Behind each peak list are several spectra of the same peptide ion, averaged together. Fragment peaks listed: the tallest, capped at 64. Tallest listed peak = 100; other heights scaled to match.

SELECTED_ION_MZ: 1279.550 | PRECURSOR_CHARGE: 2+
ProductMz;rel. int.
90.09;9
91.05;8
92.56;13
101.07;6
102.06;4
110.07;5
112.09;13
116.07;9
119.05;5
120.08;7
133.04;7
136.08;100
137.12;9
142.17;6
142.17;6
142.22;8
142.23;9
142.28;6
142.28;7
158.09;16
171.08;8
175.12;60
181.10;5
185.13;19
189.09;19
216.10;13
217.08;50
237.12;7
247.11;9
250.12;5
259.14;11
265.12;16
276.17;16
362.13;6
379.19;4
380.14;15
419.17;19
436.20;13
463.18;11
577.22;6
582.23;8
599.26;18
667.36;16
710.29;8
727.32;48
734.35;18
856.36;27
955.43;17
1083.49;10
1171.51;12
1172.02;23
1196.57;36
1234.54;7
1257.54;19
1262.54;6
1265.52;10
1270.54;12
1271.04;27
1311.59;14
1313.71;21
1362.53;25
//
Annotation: y1 = 175.12, y2 = 276.17, y3 = 436.20, y4 = 599.26, y5 = 727.32, y6 = 856.36, y7 = 955.43, y8 = 1083.49, y9 = 1196.57, y10 = 1311.59, y11^2+ = 734.35, y18^2+ = 1171.51, b2 = 217.08, b3 = 380.14, b11 = 1362.53, y1-17 = 158.09, y2-17 = 259.14, y3-17 = 419.17, y4-17 = 582.23, y5-17 = 710.29, b3-18 = 362.13, b4-18 = 463.18, b5-18 = 577.22, a2 = 189.09, precursor-18^2+ = 1270.54, precursor-17^2+ = 1271.04, internal TN = 216.10, internal YT-28 = 237.12, internal YT-18 = 247.11, internal YT = 265.12, imm. Q = 101.07, imm. E = 102.06, imm. R-17 = 112.09, imm. C(cam) = 133.04, imm. Y = 136.08, y18^2+ 13C = 1172.02
ID: SEYTNYTCERDLQVEQYC(cam)TR
Match probability: 99%
Monoisotopic mass: 2557.0850 Da
Cleavages seen: 13 of 19
Protein: Mating pair stabilization protein TraN (traN, P24082)
Stretches of unproven order: S1-E2, T4-E9

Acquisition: The sample analysed here came from Escherichia coli. The experiment used HCD for fragmentation.